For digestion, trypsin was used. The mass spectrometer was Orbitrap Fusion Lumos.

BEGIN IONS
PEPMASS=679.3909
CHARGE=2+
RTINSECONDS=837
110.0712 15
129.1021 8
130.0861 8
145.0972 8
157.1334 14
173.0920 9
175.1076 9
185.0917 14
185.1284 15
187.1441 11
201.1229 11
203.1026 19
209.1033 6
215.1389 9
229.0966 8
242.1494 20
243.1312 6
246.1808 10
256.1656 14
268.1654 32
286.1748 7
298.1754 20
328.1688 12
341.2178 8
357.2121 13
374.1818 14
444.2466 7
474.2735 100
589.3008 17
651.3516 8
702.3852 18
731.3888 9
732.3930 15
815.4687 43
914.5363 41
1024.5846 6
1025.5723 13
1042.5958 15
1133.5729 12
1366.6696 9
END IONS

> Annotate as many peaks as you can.
y1-H2O 129.10 | y1-NH3 130.09 | a2 175.11 | b2-H2O 185.09 | int(TI-CO) 187.14 | b2 203.10 | int(TI) 215.14 | int(IQ) 242.15 | y2 246.18 | b3-H2O 298.18 | int(PMV) 328.17 | int(IQV) 341.22 | b4 444.25 | y4 474.27 | y5 589.30 | y6 702.39 | y7 815.47 | y8 914.54 | y9-H2O 1024.58 | y9-NH3 1025.57 | y9 1042.60

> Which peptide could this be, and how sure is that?
TTIQVLLDPMVK
Certainty: 0.99

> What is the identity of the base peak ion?
The m/z 474.2735 peak is y4, meaning the last 4 residues (PMVK), charge 1+.

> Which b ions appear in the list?
b2 and b4.

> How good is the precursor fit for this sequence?
Against the calculated m/z of 679.3916, the error is -1.0 ppm.

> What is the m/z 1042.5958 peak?
m/z 1042.5958 = y9; the last 9 residues (QVLLDPMVK), charge 1+.